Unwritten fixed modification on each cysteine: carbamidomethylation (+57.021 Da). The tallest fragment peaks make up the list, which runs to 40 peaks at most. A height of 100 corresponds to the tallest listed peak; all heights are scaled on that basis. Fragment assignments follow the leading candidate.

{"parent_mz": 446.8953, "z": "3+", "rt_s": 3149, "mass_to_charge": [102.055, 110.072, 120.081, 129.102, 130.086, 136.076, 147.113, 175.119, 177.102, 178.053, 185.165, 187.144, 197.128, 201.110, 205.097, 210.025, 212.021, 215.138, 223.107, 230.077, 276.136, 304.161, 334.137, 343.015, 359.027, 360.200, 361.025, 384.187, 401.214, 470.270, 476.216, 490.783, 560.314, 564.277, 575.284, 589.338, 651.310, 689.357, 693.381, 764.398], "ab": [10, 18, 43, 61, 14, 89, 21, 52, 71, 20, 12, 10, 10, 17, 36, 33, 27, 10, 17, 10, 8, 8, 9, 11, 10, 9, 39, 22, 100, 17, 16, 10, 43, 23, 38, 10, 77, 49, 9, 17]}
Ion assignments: y1 +R (175.119) | y2 +E (304.161) | y3 +P (401.214) | y3^2 (201.110) | y4 +Y (564.277) | y5 +S (651.310) | y6 +L (764.398) | b2 +M[+15.9949]K (276.136) | b4 +AE (476.216) | b5 +V (575.284) | y3-NH3 (384.187) | E immonium (102.055) | Y immonium (136.076)
Hits:
  M[+15.9949]KAEVLSYPER | confident
Mods: oxidation on M1
Molecular formula: C58H95N15O19S
Calculated monoisotopic mass: 1337.6649 Da
Matched intensity: 43%

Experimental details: Sampled organism(s): Mus musculus. The sample: genotype: wild type; material: intestine; extract: integral membrane fraction (carbonate-extracted); time: adult. Digestion protease: trypsin.